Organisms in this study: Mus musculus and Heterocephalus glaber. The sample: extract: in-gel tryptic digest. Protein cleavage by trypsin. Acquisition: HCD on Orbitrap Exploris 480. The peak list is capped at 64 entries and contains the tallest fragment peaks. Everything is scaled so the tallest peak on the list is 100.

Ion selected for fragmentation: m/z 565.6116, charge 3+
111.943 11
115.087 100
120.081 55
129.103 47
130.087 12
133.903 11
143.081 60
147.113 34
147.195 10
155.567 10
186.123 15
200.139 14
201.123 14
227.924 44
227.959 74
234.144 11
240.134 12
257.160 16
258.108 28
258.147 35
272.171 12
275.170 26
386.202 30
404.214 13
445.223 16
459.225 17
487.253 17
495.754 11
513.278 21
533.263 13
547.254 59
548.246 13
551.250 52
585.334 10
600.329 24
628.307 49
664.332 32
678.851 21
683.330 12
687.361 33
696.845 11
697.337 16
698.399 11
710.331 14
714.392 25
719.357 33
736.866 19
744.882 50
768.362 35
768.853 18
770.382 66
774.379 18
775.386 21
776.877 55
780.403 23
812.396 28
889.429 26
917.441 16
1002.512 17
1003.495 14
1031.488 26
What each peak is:
147.113,y1
275.170,y2
404.214,y3
551.250,y4
664.332,y5
719.357,y11^2+
776.877,y12^2+
812.396,y13^2+
143.081,b2
258.108,b3
770.382,b7
917.441,b8
459.225,b8^2+
1031.488,b9
129.103,y1-H2O
130.087,y1-NH3
257.160,y2-H2O
258.147,y2-NH3
386.202,y3-H2O
487.253,y4-CH4SO
687.361,y11-CH4SO^2+
768.362,y12-NH3^2+
115.087,a2
1003.495,a9
513.278,internal DLRQ
120.081,Imm-F
Best hit: AADLRQDFNLM[Oxidation]EQK
Match probability: 99%
Mods: oxidation on M11; Chemical formula: C71H115N21O25S; Monoisotopic mass: 1693.8094 Da; Error: +2.1 ppm; Explained intensity: 55%; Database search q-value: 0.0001; Stretches of unproven order: L4-D7